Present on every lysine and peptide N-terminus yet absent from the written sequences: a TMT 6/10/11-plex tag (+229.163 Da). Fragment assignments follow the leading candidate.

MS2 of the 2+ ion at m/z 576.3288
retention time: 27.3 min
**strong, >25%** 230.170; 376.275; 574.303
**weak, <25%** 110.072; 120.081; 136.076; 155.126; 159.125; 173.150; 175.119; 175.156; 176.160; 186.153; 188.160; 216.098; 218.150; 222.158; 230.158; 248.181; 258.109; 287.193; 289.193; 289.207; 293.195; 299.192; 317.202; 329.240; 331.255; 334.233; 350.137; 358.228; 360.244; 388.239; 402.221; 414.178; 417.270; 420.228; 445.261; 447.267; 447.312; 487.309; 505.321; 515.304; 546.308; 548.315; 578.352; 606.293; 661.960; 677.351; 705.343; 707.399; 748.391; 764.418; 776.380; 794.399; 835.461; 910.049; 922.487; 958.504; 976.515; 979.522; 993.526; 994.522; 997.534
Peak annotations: {"y1": 376.275, "y2": 447.312, "y3": 578.352, "y4": 707.399, "y5": 764.418, "y6": 835.461, "b1": 317.202, "b2": 388.239, "b3": 445.261, "b4": 574.303, "b5": 705.343, "b6": 776.380, "a1": 289.207, "a2": 360.244, "a3": 417.270, "a4": 546.308, "a5": 677.351, "a6": 748.391, "internal-AGE": 258.109, "whole tag": 230.170}
Rank 1: SAGEMAK
Posterior probability: 0.99
Modifications: only the fixed ones; Theoretical neutral mass: 1150.6422 Da; Precursor mass error: +0.7 ppm; Neutral mass: 1150.643 Da

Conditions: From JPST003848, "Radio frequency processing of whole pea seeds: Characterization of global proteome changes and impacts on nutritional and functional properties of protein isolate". Organism: Lathyrus oleraceus subsp. oleraceus. Sample details: material: seed protein isolate. Digestion of the proteins employed trypsin. Which instrument and fragmentation? Q Exactive and HCD.